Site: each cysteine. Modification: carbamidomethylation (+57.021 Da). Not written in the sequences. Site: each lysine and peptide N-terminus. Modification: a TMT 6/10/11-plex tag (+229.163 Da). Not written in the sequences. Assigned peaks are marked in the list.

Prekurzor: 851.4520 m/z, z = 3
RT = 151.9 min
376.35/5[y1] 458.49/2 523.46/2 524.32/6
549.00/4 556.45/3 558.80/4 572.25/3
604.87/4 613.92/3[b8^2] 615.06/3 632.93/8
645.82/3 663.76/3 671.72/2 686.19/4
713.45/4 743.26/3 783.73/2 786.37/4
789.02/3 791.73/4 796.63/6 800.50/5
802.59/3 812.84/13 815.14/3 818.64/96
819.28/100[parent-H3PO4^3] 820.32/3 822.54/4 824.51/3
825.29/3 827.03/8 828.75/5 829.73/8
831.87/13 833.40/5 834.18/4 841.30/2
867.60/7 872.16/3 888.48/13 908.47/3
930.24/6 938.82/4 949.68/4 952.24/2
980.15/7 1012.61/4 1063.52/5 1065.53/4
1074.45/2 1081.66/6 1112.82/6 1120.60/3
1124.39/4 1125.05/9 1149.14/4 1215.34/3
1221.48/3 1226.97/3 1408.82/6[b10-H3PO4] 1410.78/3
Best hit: VFLAECYNLS[+79.9663]PTKDK
P(correct): 90%
Other candidates: VFLAECYNLSPT[+79.9663]KDK (confidence 5%)
Elemental formula: C104[13C]12H186N22[15N]3O34PS; Theoretical neutral mass: 2551.3366 Da; Precursor error: -1.0 ppm; Explained intensity: 24%; Bond coverage: 2 of 14; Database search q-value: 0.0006; Taxon: Mus musculus; Observed mass: 2551.334 Da

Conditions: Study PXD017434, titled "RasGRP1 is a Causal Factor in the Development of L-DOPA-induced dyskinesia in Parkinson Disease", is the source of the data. Organism of origin: Mus musculus. Striatum lysed in RIPA, acetone precipitated, reduced/alkylated, trypsin digested, TMT labelled and pooled; phosphopeptides enriched with Fe-NTA; nanoLC on PepMap C18 (240 min gradient), Orbitrap Fusion SPS-MS3. Conditions of this sample: material: striatum; treatment: L-DOPA; extract: phosphopeptide enrichment (Fe-NTA). The proteins had been digested by trypsin. Fragment spectra were generated by CID and measured on Orbitrap Fusion. Expect fragment mass errors of up to 0.5 m/z.